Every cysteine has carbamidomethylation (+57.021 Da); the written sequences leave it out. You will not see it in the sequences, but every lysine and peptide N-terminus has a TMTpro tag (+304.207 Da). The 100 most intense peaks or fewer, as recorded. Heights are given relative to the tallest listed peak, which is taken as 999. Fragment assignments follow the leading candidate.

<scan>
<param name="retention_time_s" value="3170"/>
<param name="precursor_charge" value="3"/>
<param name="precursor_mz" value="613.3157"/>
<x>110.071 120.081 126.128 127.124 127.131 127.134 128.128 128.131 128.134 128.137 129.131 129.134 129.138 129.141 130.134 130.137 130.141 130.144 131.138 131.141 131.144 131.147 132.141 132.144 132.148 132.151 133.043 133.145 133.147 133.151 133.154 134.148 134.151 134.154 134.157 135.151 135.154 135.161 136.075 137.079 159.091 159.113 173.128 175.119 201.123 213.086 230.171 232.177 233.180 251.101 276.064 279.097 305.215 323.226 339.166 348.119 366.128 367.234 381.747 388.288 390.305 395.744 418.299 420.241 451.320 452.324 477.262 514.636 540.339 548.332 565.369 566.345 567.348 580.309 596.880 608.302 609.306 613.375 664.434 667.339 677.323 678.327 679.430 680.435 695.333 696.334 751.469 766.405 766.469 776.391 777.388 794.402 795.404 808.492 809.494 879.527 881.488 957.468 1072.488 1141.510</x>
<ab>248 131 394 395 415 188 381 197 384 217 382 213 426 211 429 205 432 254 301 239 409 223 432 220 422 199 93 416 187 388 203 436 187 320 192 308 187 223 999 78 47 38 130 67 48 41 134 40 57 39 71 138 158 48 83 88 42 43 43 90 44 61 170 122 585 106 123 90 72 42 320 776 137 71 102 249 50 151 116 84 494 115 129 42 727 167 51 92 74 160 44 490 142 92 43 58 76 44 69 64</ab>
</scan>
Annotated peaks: y1 = 451.320 | y2 = 566.345 | y3 = 679.430 | y4 = 766.469 | y5 = 881.488 | b1 = 420.241 | b2 = 477.262 | b3 = 608.302 | b4 = 695.333 | b5 = 794.402 | b6 = 957.468 | b7 = 1072.488 | y2-18 = 548.332 | b4-18 = 677.323 | b5-18 = 776.391 | b8-18 = 1141.510 | a3 = 580.309 | a4 = 667.339 | a5 = 766.405 | int SL-28 = 173.128 | int SL = 201.123 | int YD-28 = 251.101 | int YD = 279.097 | int YDS-18 = 348.119 | int YDS = 366.128 | Y immonium = 136.075 | cleaved tag = 305.215 | reporter ion = 126.128 | reporter ion = 127.124 | reporter ion = 127.131 | reporter ion = 127.134 | reporter ion = 128.128 | reporter ion = 128.131 | reporter ion = 128.134 | reporter ion = 128.137 | reporter ion = 129.131 | reporter ion = 129.134 | reporter ion = 129.138 | reporter ion = 129.141 | reporter ion = 130.134 | reporter ion = 130.137 | reporter ion = 130.141 | reporter ion = 130.144 | reporter ion = 131.138 | reporter ion = 131.141 | reporter ion = 131.144 | reporter ion = 131.147 | reporter ion = 132.141 | reporter ion = 132.144 | reporter ion = 132.148 | reporter ion = 132.151 | reporter ion = 133.145 | reporter ion = 133.147 | reporter ion = 133.151 | reporter ion = 133.154 | reporter ion = 134.148 | reporter ion = 134.151 | reporter ion = 134.154 | reporter ion = 134.157 | reporter ion = 135.151 | reporter ion = 135.154 | reporter ion = 135.161 | Y immonium iso1 = 137.079 | y1 iso1 = 452.324 | y2 iso1 = 567.348 | b3 iso1 = 609.306 | b4-18 iso1 = 678.327 | y3 iso1 = 680.435 | b4 iso1 = 696.334 | b5-18 iso1 = 777.388 | b5 iso1 = 795.404
Top hit: DGMSVYDSLDK
Confidence in the match: highly likely, 90%
Modified residues: only the fixed ones | Chemical formula: C67[13C]14H130N14[15N]4O27S | Intensity explained: 87% | Protein match: Serine/threonine-protein kinase A-Raf (ARAF, P10398) | Location: 37-47 | Taxon: Homo sapiens | Residues the ladder does not order: none
Probably co-isolated: LFVSGACDASAK [z=3] - b2 = 565.369 | b3 = 664.434 | b4 = 751.469 | b5 = 808.492 | b6 = 879.527

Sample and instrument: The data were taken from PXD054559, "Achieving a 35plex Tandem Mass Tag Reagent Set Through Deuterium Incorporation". The sample under study is from Homo sapiens. Recorded for this sample: material: cells. Enzymatic digestion was performed using trypsin. Fragmentation used: HCD.